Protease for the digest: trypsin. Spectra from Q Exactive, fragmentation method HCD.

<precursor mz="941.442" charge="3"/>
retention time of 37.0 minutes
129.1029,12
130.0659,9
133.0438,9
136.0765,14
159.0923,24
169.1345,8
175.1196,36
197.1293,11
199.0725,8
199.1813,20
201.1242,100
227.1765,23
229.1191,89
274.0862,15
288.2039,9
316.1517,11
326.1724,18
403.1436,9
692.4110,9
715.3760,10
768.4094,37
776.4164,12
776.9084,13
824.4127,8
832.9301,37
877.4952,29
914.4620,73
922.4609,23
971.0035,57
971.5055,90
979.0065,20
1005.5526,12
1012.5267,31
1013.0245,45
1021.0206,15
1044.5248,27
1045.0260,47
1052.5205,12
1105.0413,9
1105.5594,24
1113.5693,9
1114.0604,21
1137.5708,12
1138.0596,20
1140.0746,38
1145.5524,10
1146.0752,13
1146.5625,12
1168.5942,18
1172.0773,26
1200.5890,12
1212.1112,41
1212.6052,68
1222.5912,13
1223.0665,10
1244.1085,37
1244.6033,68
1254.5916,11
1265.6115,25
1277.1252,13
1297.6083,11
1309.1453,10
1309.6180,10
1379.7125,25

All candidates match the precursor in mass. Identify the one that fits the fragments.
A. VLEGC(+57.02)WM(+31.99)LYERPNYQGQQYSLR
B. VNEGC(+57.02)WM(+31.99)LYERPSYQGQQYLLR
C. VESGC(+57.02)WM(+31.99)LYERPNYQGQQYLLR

Option C: VESGC(+57.02)WM(+31.99)LYERPNYQGQQYLLR.

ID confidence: good
Annotation:
y1 +R	175.1196
y2 +L	288.2039
y5 +QYL	692.4110
y7 +GQ	877.4952
y8 +Q	1005.5526
y11 +PNY	1379.7125
y12 2+ +R	768.4094
y13 2+ +E	832.9301
y14 2+ +Y	914.4620
y15 2+ +L	971.0035
y16 2+ +M(+31.99)	1052.5205
y17 2+ +W	1145.5524
y20 2+ +SGC(+57.02)	1297.6083
b2 +VE	229.1191
b3 +S	316.1517
y13-NH3 2+	824.4127
a2	201.1242
internal-LL-CO	199.1813
internal-LL	227.1765
C(cam) immonium	133.0438
Y immonium	136.0765
W immonium	159.0923
y15 2+ 13C	971.5055